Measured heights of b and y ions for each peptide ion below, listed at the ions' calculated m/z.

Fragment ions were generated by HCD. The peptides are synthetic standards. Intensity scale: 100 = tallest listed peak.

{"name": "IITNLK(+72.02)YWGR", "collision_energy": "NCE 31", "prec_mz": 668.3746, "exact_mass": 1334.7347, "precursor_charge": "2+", "mz": [175.1190,227.1754,232.1404,328.2231,378.2367,391.2032,418.2197,442.2660,447.7452,581.2831,755.4662,781.3992,894.4832,1008.5261,1109.5739,1222.6578], "int": [38,38,29,12,2,10,33,10,2,45,1,50,16,29,100,14], "annotation": ["y(1)","b(2)","y(2)","b(3)","b(6)++","y(5)++","y(3)","b(4)","y(6)++","y(4)","b(6)","y(5)","y(6)","y(7)","y(8)","y(9)"]}

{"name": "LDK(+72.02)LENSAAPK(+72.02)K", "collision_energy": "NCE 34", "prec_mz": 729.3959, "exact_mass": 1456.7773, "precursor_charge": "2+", "mz": [147.1128,229.1183,347.2289,429.2344,444.2816,515.3188,542.3184,586.3559,615.3405,671.3610,673.3879,785.4039,787.4308,872.4360,916.4734,1014.5102,1029.5575,1229.6736,1344.7006], "int": [7,6,11,49,100,19,4,7,1,2,10,1,17,1,32,1,23,4,3], "annotation": ["y(1)","b(2)","y(2)","b(3)","y(3)","y(4)","b(4)","y(5)","y(10)++","b(5)","y(6)","b(6)","y(7)","b(7)","y(8)","b(9)","y(9)","y(10)","y(11)"]}

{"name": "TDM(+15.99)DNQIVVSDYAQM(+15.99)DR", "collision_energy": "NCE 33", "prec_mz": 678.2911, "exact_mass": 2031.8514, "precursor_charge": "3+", "mz": [175.1190,217.0819,290.1459,437.1813,479.1442,565.2399,593.1872,636.2770,721.2457,799.3403,834.3298,914.3672,933.3982,1001.3993,1100.4677,1199.5361], "int": [51,11,13,15,11,32,9,49,99,34,66,29,15,100,69,19], "annotation": ["y(1)","b(2)","y(2)","y(3)","b(4)","y(4)","b(5)","y(5)","b(6)","y(6)","b(7)","y(7)","b(8)","y(8)","y(9)","y(10)"]}

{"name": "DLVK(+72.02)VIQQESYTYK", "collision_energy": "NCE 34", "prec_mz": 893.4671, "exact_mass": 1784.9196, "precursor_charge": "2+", "mz": [147.1128,229.1183,310.1761,328.1867,411.2238,528.3028,574.2871,627.3712,661.3192,790.3618,918.4203,1046.4789,1159.5630,1258.6313,1458.7474], "int": [22,98,31,46,35,71,25,18,40,24,25,43,100,53,25], "annotation": ["y(1)","b(2)","y(2)","b(3)","y(3)","b(4)","y(4)","b(5)","y(5)","y(6)","y(7)","y(8)","y(9)","y(10)","y(11)"]}

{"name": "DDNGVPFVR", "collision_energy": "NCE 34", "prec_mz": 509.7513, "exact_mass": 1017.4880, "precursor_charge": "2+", "mz": [175.1190,231.0612,259.6579,274.1874,345.1041,402.1255,421.2558,501.1940,518.3085,617.3770,674.3984,788.4413], "int": [12,7,4,2,2,19,3,1,100,5,14,8], "annotation": ["y(1)","b(2)","y(4)++","y(2)","b(3)","b(4)","y(3)","b(5)","y(4)","y(5)","y(6)","y(7)"]}